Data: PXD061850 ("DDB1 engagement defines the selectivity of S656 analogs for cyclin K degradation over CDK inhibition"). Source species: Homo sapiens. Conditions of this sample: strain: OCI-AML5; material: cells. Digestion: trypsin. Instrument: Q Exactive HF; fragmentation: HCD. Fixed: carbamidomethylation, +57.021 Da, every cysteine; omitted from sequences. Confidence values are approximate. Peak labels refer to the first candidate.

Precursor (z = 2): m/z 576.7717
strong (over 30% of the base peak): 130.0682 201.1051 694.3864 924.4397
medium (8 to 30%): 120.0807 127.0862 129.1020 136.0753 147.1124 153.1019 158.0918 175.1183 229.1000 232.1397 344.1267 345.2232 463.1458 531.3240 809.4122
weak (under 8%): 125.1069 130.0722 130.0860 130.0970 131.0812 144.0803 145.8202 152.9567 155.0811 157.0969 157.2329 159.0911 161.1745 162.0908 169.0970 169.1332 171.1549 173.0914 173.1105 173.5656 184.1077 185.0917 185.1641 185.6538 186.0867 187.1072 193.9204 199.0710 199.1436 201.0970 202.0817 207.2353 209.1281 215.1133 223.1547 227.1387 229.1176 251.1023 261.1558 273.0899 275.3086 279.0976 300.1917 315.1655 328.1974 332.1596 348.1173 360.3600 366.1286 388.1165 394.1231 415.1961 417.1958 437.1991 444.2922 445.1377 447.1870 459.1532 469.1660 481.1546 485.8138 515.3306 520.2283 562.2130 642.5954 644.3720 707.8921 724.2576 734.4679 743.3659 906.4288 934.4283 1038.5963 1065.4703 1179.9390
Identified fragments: immonium Y (136.0753) | y1-NH3 (158.0918) | internal SV-H2O (169.0970) | y1 (175.1183) | internal SV (187.1072) | a2 (201.1051) | y2-NH3 (215.1133) | b2 (229.1000) | y2 (232.1397) | internal YS (251.1023) | internal DY (279.0976) | internal SVI (300.1917) | y3-NH3 (328.1974) | b3 (344.1267) | y3 (345.2232) | internal DYS-H2O (348.1173) | internal DYS (366.1286) | internal DDY (394.1231) | y4 (444.2922) | b4 (459.1532) | internal DDYS (481.1546) | y5 (531.3240) | y6 (694.3864) | y7 (809.4122) | y8-H2O (906.4288) | y8 (924.4397)
Candidates:
* [Delta:H(2)C(2)]-AMDDYSVIGR	more likely than not